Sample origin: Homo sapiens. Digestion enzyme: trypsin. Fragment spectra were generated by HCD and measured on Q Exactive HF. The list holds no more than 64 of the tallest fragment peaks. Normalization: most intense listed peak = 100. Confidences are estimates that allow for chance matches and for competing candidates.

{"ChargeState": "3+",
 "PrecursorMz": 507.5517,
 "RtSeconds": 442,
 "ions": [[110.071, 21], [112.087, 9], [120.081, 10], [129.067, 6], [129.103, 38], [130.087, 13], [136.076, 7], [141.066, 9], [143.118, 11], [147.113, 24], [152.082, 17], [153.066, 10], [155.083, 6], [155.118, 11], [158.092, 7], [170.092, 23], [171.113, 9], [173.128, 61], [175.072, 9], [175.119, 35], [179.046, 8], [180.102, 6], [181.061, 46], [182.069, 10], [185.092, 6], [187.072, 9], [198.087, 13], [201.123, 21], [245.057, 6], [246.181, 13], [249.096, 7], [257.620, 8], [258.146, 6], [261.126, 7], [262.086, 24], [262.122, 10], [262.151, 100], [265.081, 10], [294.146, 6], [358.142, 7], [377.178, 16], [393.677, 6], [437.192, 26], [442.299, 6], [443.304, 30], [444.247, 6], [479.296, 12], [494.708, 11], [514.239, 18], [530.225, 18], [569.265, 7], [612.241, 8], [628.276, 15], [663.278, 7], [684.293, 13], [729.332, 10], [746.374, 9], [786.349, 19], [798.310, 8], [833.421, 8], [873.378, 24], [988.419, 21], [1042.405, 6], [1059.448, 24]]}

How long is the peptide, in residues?
14 residues long.

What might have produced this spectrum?
NM[+15.9949]TVADSGTNHDSR
Posterior probability: 0.99
Lower-ranked matches: n/a

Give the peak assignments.
175.119 (y1), 262.151 (y2), 377.178 (y3), 514.239 (y4), 257.620 (y4(2+)), 628.276 (y5), 729.332 (y6), 786.349 (y7), 393.677 (y7(2+)), 873.378 (y8), 437.192 (y8(2+)), 988.419 (y9), 494.708 (y9(2+)), 1059.448 (y10), 530.225 (y10(2+)), 262.086 (b2), 158.092 (y1-NH3), 1042.405 (y10-NH3), 198.087 (b2-CH4SO), 245.057 (b2-NH3), 143.118 (VA-CO internal), 171.113 (VA internal), 173.128 (TV-CO internal), 187.072 (AD internal), 201.123 (TV internal), 110.071 (immonium H), 112.087 (immonium R-NH3)

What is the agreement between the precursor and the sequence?
From the calculated m/z, 507.5513, an error of +0.7 ppm follows.

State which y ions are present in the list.
y1, y2, y3, y4, y5, y6, y7, y8, y9 and y10.

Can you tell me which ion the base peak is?
The signal at m/z 262.151 is annotated y2: the last 2 residues (SR), charge 1+.

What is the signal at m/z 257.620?
m/z 257.620 is identified as y4(2+), representing the last 4 residues (HDSR), charge 2+.